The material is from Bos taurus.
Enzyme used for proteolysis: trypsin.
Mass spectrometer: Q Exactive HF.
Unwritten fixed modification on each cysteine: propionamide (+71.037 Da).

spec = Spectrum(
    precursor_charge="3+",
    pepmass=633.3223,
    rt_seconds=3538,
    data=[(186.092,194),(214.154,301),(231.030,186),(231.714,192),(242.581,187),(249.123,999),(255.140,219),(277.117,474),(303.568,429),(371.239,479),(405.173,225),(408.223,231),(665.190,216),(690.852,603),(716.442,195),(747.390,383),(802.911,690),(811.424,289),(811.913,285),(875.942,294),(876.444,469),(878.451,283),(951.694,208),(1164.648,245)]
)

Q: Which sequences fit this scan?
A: FEQLSESAKDELINFK
Conf.: very strong

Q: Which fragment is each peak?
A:
- a(2), 249.123
- y(14)-NH3++, 802.911
- y(12)++, 690.852
- b(2), 277.117
- y(15)++ M+1, 876.444
- y(13)++, 747.390
- y(15)++, 875.942
- y(14)++, 811.424
- y(7), 878.451
- y(3), 408.223
- b(3), 405.173